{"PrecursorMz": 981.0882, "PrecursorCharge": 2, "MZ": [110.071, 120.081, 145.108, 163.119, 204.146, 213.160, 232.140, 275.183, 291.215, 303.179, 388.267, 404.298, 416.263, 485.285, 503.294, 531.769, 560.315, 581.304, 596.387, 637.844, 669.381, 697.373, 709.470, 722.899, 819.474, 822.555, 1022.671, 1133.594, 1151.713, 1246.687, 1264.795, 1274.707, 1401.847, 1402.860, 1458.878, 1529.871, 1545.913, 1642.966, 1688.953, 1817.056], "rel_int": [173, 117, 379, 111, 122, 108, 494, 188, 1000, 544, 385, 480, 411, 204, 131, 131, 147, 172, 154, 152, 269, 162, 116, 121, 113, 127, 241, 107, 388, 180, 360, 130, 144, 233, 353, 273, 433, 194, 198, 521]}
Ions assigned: 291.215 y1+, 404.298 y2+, 1151.713 y9+, 1264.795 y10+, 1401.847 y11+, 1458.878 y12+, 1545.913 y13+, 232.140 b1+, 303.179 b2+, 416.263 b3+, 503.294 b4+, 560.315 b5+, 697.373 b6+, 531.769 b9++, 581.304 b10++, 637.844 b11++, 722.899 b13++, 485.285 b4-H2O+, 204.146 a1+, 275.183 a2+, 388.267 a3+, 669.381 a6+, 213.160 VI internal, 110.071 imm. H, 145.108 cleaved tag, 1402.860 y11+ 13C
Candidate peptides:
1. (itraq4)-SALSGHLETVILGLLK(itraq4) with a sodium ion in place of a proton (+21.982 Da); the site is not settled (0.90)
Protein match: Annexin A2 (Anxa2, P07356) | Location: 89-104 | Organism: Mus musculus | Precursor neutral mass: 1960.162 Da

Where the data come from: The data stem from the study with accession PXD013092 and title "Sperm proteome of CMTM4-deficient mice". Organism of origin: Mus musculus. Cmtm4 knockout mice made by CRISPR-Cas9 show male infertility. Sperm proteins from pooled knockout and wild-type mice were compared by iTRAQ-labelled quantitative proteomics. Sample details: material: sperm; itraq mix: Cmtm4 knockout and wild type. Cleavage enzyme: trypsin. Instrument for these spectra: Q Exactive.